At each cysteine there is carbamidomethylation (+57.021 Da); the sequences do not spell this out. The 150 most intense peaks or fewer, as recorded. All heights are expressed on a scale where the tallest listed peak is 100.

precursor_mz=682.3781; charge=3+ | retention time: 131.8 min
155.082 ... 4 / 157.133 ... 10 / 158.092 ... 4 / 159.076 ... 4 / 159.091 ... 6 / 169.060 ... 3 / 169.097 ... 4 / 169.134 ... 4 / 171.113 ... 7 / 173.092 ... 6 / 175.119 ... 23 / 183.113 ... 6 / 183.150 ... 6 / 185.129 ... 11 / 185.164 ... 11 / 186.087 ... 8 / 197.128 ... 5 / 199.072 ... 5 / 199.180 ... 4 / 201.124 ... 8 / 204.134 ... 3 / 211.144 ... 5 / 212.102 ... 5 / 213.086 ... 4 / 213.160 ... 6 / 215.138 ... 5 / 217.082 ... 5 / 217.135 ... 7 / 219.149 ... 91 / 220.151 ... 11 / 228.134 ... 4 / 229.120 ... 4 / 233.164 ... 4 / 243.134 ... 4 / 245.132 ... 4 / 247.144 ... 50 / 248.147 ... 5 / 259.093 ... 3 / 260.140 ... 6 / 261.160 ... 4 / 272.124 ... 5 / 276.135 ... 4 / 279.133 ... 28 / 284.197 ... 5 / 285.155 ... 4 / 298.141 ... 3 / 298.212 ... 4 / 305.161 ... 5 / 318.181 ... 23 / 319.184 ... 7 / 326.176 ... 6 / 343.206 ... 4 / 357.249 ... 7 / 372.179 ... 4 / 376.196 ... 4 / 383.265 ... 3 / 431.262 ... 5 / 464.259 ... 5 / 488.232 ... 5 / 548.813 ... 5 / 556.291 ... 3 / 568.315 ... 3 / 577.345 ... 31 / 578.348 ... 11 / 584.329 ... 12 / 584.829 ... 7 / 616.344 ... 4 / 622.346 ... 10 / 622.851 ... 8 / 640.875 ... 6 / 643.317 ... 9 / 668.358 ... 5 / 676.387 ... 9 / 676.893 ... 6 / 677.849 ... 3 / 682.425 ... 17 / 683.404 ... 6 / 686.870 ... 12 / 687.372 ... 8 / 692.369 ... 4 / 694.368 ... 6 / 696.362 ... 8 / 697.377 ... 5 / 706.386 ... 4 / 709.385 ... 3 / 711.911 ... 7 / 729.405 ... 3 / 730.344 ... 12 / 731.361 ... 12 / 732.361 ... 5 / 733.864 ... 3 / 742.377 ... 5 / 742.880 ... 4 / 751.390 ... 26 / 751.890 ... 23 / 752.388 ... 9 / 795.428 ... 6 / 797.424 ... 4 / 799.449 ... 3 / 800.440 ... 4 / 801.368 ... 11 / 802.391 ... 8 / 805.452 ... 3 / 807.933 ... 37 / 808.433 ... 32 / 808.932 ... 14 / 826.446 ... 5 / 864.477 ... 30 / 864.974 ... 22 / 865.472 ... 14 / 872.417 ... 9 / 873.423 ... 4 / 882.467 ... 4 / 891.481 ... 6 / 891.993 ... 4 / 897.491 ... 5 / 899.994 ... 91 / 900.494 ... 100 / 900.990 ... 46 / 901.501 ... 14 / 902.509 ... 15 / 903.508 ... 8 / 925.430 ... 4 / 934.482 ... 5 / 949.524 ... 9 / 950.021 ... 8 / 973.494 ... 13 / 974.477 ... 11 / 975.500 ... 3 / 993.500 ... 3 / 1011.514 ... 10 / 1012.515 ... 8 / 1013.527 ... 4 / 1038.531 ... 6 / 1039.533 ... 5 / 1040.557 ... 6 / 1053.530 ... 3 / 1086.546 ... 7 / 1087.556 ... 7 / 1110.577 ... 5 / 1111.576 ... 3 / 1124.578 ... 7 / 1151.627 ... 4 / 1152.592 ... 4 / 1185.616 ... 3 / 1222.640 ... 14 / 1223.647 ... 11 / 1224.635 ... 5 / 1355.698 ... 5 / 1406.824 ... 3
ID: FVALLEENRAPLDLAAFR
Conf.: 0.99
Error: +0.9 ppm | Intensity explained: 60% | Cleavages seen: 13 of 17 | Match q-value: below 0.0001 | Protein match: GTP cyclohydrolase FolE2 2 (folE2-2, Q1LK35) | Location: 69-86 | Observed mass: 2044.112 Da | Residues the ladder does not order: N8-A10, A15-F17
What each peak is:
157.133	int. AL-CO
158.092	y1-NH3
169.097	int. AP
171.113	int. VA
175.119	y1
183.150	int. PL-CO
185.129	int. AL
201.124	int. LD-CO
211.144	int. PL
215.138	int. LE-CO
219.149	a2
220.151	a2 M+1
229.120	int. LD
243.134	int. LE
247.144	b2
248.147	b2 M+1
259.093	int. EE
284.197	int. VAL
298.212	int. ALL
305.161	y2-NH3
318.181	b3
319.184	b3 M+1
376.196	y3-NH3
431.262	b4
464.259	y4
577.345	y5
578.348	y5 M+1
622.346	y11 2+
622.851	y11 2+ M+1
686.870	y12 2+
687.372	y12 2+ M+1
692.369	y6
742.377	y13-H2O 2+
742.880	y13-H2O 2+ M+1
751.390	y13 2+
751.890	y13 2+ M+1
752.388	y13 2+ M+2
805.452	y7
807.933	y14 2+
808.433	y14 2+ M+1
808.932	y14 2+ M+2
864.477	y15 2+
864.974	y15 2+ M+1
865.472	y15 2+ M+2
891.481	y16-NH3 2+
899.994	y16 2+
900.494	y16 2+ M+1
900.990	y16 2+ M+2
902.509	y8
903.508	y8 M+1
949.524	y17 2+
950.021	y17 2+ M+1
1355.698	y12-NH3

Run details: The biological source of the sample is Cupriavidus metallidurans CH34. Sample conditions: medium: Tris-buffered mineral salt medium with sodium gluconate. Protein cleavage by trypsin. Instrument: Orbitrap Exploris 480; fragmentation: HCD.